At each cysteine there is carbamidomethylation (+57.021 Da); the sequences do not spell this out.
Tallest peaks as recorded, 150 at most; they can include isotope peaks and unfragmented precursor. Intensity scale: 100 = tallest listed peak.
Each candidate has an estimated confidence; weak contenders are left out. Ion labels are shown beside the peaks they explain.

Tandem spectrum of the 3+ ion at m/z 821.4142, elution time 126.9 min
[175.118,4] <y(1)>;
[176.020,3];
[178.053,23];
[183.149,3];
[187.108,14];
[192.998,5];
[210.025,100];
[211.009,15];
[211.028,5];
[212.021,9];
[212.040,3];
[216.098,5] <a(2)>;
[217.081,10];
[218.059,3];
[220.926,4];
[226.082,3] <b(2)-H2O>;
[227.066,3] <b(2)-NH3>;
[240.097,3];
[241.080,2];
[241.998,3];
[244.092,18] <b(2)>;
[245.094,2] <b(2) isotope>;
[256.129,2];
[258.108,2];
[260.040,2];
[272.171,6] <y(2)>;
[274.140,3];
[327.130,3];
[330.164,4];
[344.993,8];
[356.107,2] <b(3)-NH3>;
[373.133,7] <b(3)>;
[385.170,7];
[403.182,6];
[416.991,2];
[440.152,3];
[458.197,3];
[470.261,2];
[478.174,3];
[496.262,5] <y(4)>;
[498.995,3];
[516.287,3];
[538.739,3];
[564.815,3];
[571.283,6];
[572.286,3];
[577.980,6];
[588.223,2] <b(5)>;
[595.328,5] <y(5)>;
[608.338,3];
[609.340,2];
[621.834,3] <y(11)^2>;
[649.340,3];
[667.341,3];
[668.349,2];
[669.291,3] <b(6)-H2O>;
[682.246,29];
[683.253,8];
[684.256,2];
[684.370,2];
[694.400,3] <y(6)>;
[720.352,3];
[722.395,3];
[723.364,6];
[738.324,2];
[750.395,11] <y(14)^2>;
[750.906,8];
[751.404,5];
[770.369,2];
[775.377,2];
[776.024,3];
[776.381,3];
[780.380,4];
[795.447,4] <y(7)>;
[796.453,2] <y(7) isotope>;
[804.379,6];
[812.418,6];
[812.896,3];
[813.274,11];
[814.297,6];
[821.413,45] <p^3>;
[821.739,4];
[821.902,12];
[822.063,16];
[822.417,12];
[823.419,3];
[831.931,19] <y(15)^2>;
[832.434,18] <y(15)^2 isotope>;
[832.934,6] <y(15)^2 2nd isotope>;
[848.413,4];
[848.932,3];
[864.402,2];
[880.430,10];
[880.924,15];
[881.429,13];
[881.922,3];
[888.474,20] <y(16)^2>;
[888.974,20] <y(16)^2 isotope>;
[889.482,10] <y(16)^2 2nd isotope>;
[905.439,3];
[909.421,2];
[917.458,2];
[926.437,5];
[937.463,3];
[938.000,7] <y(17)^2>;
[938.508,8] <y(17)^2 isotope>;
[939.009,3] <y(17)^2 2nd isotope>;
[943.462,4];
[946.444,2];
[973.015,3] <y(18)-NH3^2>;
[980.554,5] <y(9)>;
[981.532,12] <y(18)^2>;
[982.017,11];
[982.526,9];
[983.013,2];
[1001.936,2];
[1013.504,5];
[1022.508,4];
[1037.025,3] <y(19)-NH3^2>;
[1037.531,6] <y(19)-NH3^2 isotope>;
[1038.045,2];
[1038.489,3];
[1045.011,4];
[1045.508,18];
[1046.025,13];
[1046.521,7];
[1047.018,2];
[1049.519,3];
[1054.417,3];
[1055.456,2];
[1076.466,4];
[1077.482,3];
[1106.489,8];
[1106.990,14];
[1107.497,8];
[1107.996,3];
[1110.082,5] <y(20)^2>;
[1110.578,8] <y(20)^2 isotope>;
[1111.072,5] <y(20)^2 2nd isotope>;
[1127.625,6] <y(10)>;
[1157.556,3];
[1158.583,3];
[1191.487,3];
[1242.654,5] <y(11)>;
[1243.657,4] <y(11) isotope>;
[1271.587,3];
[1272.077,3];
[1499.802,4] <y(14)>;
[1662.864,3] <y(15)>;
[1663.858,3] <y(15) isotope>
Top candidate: DQEQSVIYGSIDFGKTVVSHPR, 99%
Modified residues: none | Chemical formula: C108H168N30O36 | Calculated monoisotopic mass: 2461.2238 Da | Matched intensity: 32% | Cleavages seen: 16 of 21 | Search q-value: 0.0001 | Residues whose order the peaks leave open: D1-Q2, G9-I11, G14-K15, S19-H20

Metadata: Species listed for the study: Homo sapiens and Mus musculus. enzyme=trypsin. Analysis was carried out on Q Exactive.